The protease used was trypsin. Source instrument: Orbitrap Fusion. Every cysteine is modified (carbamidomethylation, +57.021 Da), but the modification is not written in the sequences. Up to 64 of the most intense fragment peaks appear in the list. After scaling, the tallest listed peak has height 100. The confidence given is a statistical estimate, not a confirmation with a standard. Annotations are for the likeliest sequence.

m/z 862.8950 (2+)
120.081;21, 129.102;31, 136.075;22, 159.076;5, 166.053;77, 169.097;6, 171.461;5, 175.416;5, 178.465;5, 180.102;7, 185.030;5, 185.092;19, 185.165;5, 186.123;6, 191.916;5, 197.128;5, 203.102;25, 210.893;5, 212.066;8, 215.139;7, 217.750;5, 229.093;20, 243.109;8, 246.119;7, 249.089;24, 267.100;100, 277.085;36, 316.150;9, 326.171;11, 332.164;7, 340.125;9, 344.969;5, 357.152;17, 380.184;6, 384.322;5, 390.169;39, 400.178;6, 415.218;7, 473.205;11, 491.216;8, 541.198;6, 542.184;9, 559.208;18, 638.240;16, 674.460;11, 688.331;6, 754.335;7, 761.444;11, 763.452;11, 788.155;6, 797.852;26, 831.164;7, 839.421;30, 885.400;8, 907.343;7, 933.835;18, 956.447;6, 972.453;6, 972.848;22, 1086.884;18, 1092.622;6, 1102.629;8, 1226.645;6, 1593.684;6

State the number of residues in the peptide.
Residues: 15.

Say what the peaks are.
y2 (267.100), y1 (166.053), internal IM(+15.99)E (390.169), y2-CH4SO (203.102), y2-H2O (249.089), b2 (229.093), b5 (559.208), b3 (357.152), b5-NH3 (542.184), b3-NH3 (340.125), internal SDI (316.150), b2-NH3 (212.066), b8 (885.400), y4-H2O (491.216), internal AIM(+15.99) (332.164), b7-NH3 (754.335), internal SDIV (415.218), b5-H2O (541.198), b9 (956.447), y3 (380.184)

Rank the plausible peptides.
1. NNQSDIVNAIM(+15.99)ELTM(+15.99) | secure